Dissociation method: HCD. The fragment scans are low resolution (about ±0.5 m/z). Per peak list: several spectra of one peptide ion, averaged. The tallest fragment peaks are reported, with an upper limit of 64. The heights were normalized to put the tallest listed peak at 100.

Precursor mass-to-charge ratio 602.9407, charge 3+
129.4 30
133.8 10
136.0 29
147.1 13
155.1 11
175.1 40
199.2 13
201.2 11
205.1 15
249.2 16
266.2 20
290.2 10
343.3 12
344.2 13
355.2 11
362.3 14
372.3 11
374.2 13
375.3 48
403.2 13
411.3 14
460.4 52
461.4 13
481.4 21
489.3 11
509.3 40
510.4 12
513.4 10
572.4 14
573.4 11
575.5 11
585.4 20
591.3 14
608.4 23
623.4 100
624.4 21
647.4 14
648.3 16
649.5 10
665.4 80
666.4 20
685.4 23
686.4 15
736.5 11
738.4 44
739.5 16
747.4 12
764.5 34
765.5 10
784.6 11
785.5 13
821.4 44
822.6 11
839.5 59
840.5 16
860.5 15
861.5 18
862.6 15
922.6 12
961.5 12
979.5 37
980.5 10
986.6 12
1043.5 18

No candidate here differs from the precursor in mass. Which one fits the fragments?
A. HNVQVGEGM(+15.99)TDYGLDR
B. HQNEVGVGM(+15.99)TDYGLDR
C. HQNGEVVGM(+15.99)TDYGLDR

B = HQNEVGVGM(+15.99)TDYGLDR. Series b and y, matched ions: 12 for A, 18 for B and 16 for C.

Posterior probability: 0.99
Matched peaks: 133.8 (b2 2+); 175.1 (y1); 266.2 (b2); 290.2 (y2); 362.3 (b3-H2O); 403.2 (y3); 411.3 (b8 2+); 460.4 (y4); 461.4 (y4 M+1); 509.3 (b4); 510.4 (b4 M+1); 591.3 (b5-NH3 or y11-H2O 2+); 608.4 (b5); 623.4 (y5); 624.4 (y5 M+1); 647.4 (b6-H2O); 648.3 (b6-NH3); 665.4 (b6); 666.4 (b6 M+1); 738.4 (y6); 739.5 (y6 M+1); 747.4 (b7-NH3); 764.5 (b7); 765.5 (b7 M+1); 821.4 (b8); 822.6 (b8 M+1); 839.5 (y7); 840.5 (y7 M+1); 986.6 (y8); 1043.5 (y9)